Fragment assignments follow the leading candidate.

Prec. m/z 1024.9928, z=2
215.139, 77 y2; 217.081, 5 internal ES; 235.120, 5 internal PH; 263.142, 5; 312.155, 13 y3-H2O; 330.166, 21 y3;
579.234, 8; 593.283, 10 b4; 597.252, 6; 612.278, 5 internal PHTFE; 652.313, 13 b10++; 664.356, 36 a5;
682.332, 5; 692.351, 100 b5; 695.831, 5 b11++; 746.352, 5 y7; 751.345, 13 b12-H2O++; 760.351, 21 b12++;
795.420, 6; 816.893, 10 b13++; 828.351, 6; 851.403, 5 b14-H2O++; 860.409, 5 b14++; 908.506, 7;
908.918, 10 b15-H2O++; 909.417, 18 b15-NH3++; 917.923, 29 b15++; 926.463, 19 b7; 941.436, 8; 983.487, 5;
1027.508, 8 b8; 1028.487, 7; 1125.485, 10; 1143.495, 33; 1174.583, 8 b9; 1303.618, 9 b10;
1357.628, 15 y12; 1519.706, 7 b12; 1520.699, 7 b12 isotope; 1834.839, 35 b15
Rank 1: YRSWVPHTFESELSDPV - 99%
Modified residues: none
Elemental formula: C94H133N23O29
Calculated monoisotopic mass: 2047.9640 Da
Mass error: +3.5 ppm
Share of listed intensity explained: 83%
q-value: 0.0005
Cleavage: one end was not made by the enzyme

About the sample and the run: Organism: Homo sapiens. Recorded for this sample: material: healthy skin; clinical group: healthy volunteer. Protease for the digest: trypsin. MS instrument: Q Exactive | fragmentation: HCD.